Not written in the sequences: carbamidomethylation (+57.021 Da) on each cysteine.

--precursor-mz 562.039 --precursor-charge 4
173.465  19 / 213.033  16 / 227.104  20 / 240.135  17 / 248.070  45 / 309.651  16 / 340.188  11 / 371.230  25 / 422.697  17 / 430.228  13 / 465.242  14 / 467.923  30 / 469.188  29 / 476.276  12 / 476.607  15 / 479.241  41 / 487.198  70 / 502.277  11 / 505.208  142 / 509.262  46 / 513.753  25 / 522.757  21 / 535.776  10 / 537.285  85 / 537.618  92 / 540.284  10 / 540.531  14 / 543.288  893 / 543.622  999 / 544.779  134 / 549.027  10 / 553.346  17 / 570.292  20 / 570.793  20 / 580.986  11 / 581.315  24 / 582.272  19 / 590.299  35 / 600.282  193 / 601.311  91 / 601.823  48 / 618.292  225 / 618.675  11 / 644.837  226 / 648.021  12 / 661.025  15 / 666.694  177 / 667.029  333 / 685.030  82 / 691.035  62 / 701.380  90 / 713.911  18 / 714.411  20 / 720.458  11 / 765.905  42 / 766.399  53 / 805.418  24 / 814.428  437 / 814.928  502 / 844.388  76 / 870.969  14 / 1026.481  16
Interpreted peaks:
502.277,y(4)
509.262,y(8) 2+
544.779,y(9) 2+ +A
644.837,y(11) 2+ +SL
430.228,y(11) 3+
701.380,y(12) 2+ +L
467.923,y(12) 3+
765.905,y(13) 2+ +E
814.428,y(14) 2+ +P
543.288,y(14) 3+
870.969,y(15) 2+ +L
580.986,y(15) 3+
618.675,y(16) 3+ +L
666.694,y(18) 3+ +GS
540.284,y(19) 4+ +C
248.070,b(2) +SC
505.208,b(5) +GSL
618.292,b(6) +L
844.388,b(8) +PE
535.776,y(9)-H2O 2+
805.418,y(14)-H2O 2+
487.198,b(5)-H2O
600.282,b(6)-H2O
590.299,a(6)
227.104,PE internal
340.188,LPE internal
371.230,GSLL internal
540.531,y(19) 4+ isotope
543.622,y(14) 3+ isotope
667.029,y(18) 3+ isotope
814.928,y(14) 2+ isotope
Possible sequences:
1. SCGSLLPELSLAERTEFAHK, 99%
PTMs: only the fixed ones
Monoisotopic mass: 2244.1209 Da
Matched intensity: 84%
Cleavages seen: 11 of 19
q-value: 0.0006
From protein: Leucine-rich PPR motif-containing protein, mitochondrial (Lrpprc, Q6PB66)
Protein positions: 128-147
Organism: Mus musculus
Observed mass: 2244.127 Da
Order not fixed by the main ion series: G3-S4, S10-L11, E13-E16, F17-K20

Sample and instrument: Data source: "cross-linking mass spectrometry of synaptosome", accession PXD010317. Sample from Mus musculus. The sample: run type: fraction series; strain: C57BL/6; material: cerebellum; extract: synaptosome fraction; treatment: DSSO cross-linking; fraction: SCX fraction 18. Cleaved with trypsin. The mass spectrometer used was LTQ Orbitrap Elite, with CID as the fragmentation method.